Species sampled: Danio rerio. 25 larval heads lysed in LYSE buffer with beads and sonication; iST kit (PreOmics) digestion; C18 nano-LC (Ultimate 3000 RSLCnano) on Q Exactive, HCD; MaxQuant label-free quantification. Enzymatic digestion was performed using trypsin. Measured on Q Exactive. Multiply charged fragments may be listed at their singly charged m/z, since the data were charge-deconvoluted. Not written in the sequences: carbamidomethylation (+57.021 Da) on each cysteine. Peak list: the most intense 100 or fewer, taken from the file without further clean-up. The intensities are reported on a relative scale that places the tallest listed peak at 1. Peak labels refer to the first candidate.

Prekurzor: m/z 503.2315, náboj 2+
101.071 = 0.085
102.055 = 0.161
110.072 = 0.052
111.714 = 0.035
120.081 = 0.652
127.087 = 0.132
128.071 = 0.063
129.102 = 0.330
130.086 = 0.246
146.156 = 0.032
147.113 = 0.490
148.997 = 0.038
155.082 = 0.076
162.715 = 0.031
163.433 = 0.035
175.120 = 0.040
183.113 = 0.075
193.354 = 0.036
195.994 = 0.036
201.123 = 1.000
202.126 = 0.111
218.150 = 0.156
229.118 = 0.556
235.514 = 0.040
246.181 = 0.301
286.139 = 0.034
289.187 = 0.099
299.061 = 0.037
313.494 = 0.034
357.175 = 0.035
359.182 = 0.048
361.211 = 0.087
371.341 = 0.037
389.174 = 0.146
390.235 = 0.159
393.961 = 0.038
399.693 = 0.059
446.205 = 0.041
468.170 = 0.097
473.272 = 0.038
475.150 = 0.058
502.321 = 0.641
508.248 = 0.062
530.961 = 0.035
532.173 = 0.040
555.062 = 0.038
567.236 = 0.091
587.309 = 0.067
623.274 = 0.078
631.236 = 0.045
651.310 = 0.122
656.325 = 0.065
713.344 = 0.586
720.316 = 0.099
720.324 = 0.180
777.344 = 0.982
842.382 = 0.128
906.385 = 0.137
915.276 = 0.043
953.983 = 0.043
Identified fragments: 102.055 imm. E, 127.087 int GP-CO, 129.102 y1-H2O, 130.086 y1-NH3, 147.113 y1, 155.082 int GP, 201.123 a2, 202.126 a2 13C, 229.118 b2, 246.181 y2, 286.139 b3, 357.175 y7-CH4SO^2+, 361.211 y3, 389.174 y7^2+, 475.150 int PDM[Oxidation]D, 508.248 y4, 623.274 y5, 656.325 y6-CH4SO, 713.344 y7-CH4SO, 720.324 y6, 777.344 y7, 906.385 y8
Interpretation: VEGPDM[Oxidation]DVK (prob. 99%)
Precursor mass error: -0.0 ppm | Explained intensity: 63% | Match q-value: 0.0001 | Protein match: AHNAK nucleoprotein (ahnak, F1QZ50) | Organism: Danio rerio | Precursor neutral mass: 1004.448 Da